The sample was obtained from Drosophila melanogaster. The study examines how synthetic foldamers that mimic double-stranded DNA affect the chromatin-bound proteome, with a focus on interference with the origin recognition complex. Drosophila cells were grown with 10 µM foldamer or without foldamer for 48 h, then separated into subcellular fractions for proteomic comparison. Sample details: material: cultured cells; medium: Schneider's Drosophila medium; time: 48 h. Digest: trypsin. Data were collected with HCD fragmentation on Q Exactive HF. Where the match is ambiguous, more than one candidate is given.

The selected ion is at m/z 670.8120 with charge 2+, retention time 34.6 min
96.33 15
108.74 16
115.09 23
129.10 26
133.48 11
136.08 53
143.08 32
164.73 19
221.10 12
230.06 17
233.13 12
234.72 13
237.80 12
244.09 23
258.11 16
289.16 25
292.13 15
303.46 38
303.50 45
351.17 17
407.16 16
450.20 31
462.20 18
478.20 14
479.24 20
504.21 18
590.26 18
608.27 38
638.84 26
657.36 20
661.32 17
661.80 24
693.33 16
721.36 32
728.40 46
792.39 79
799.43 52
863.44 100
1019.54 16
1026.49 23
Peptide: AADGYAALEQM[+15.9949]GK [firm, 99%]
Precursor error: +1.2 ppm; Explained intensity: 65%; Bonds covered: 9 of 12; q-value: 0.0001; Protein: RE04130p (Dmel\CG15739, Q9VYT0); Protein's organism: Drosophila melanogaster; Precursor neutral mass: 1339.609 Da
Annotated peaks:
* 115.09 = a2
* 129.10 = y1-H2O
* 136.08 = imm(Y)
* 143.08 = b2
* 221.10 = GY internal
* 244.09 = ADG internal
* 258.11 = b3
* 292.13 = GYA internal
* 351.17 = y3
* 407.16 = ADGY internal
* 450.20 = a5
* 462.20 = y4-NH3
* 478.20 = b5
* 479.24 = y4
* 590.26 = y5-H2O
* 608.27 = y5
* 657.36 = y6-CH4SO
* 661.80 = p-H2O(2+)
* 721.36 = y6
* 728.40 = y7-CH4SO
* 792.39 = y7
* 863.44 = y8
* 1026.49 = y9